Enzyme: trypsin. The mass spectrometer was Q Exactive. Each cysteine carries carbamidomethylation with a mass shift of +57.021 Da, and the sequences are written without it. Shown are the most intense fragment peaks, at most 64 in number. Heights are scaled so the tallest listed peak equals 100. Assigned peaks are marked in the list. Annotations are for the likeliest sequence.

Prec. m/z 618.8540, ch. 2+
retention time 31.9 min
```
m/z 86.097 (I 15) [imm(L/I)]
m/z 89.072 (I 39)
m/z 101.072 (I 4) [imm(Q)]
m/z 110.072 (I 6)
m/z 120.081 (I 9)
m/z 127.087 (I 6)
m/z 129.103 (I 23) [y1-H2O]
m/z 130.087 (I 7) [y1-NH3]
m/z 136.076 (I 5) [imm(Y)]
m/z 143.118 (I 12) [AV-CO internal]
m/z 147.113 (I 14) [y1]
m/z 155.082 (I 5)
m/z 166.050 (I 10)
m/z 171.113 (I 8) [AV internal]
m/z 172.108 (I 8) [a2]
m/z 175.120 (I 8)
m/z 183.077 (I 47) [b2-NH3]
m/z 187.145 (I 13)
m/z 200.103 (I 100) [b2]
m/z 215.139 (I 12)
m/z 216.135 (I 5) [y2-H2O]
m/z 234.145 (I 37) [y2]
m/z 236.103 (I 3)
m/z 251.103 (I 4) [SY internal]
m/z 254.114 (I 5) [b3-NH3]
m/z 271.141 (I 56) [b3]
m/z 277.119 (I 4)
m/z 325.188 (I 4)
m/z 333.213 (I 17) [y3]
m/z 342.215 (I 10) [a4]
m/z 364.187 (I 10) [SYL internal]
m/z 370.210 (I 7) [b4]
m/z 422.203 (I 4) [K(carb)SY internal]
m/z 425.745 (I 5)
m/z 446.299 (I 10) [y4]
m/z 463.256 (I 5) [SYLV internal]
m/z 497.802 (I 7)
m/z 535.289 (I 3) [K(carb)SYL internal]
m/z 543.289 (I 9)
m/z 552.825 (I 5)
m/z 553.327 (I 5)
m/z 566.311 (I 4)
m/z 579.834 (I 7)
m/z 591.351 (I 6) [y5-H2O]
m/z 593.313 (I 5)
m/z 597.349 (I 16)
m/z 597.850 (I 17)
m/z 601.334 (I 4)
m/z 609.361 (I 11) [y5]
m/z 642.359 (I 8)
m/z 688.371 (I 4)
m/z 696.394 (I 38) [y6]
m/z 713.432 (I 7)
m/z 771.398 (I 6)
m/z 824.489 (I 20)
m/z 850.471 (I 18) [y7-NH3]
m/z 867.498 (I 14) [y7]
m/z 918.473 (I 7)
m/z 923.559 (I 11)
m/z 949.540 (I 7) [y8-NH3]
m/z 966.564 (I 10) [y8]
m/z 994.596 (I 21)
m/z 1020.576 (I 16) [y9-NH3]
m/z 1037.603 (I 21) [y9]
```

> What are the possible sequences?
AQAVK(carb)SYLVSK
Est. probability: 90%